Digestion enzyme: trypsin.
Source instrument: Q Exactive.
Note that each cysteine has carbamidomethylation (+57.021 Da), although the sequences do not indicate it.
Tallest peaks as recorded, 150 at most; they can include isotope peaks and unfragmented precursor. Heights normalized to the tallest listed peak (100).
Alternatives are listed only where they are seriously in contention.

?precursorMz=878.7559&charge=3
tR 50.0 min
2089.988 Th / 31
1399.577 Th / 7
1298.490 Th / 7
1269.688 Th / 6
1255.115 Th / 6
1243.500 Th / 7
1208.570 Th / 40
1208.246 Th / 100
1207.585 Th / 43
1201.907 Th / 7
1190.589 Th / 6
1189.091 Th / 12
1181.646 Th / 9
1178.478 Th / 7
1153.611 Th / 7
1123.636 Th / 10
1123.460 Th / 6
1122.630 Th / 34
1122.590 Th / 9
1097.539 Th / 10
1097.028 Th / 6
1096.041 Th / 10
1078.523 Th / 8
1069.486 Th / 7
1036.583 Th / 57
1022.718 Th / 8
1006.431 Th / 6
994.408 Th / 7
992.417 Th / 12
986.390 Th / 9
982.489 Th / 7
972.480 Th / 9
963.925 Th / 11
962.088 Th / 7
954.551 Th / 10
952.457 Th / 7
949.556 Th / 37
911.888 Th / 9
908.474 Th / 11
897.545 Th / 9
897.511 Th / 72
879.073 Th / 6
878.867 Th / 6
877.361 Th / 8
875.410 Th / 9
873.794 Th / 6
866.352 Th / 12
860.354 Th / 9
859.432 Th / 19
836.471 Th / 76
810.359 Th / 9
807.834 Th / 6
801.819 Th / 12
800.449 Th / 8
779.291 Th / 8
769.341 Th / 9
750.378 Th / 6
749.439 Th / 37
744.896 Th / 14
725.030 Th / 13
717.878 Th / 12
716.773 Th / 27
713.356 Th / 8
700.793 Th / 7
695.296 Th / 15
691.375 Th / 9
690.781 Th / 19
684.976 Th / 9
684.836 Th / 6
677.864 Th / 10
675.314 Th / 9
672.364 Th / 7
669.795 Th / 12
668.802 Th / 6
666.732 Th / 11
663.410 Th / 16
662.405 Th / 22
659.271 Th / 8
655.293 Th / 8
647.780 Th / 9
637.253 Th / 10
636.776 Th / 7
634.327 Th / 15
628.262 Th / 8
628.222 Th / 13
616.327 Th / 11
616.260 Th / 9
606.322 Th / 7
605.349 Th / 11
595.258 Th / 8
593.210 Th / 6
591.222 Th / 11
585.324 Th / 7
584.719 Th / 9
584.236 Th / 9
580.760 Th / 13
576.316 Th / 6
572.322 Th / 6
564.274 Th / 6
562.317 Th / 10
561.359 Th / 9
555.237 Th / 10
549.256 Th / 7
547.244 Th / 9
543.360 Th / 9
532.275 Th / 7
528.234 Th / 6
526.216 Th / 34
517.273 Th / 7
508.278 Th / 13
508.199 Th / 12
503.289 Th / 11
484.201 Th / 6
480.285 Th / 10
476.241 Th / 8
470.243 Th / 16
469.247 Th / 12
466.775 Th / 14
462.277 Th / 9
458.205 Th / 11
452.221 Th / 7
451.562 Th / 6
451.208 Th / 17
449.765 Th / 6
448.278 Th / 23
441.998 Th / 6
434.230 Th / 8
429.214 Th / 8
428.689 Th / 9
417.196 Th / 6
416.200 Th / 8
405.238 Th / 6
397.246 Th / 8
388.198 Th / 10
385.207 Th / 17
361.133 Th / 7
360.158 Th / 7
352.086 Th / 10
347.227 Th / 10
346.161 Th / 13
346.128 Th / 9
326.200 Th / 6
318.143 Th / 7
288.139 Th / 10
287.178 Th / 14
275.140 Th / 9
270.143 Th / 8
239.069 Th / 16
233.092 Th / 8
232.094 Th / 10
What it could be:
1. QESVTEQDSKDSTYSLSSTLTLSK: 0.99
Mods: none; Molecular formula: C109H180N28O47; Calculated monoisotopic mass: 2633.2556 Da; Mass error: -3.7 ppm; Matched intensity: 23%; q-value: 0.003; Observed mass: 2633.246 Da
Peak labels: 347.227 (y3); 417.196 (internal ESVT); 448.278 (y4); 466.775 (y9-17^2+); 528.234 (b5-17); 543.360 (y5-18); 561.359 (y5); 659.271 (b12-17^2+); 662.405 (y6); 663.410 (y6 iso1); 749.439 (y7); 836.471 (y8); 859.432 (y16^2+); 949.556 (y9); 972.480 (y18-17^2+); 986.390 (b9-18); 1036.583 (y10); 1096.041 (y20^2+); 1181.646 (y11-18); 1189.091 (y22^2+); 2089.988 (y19)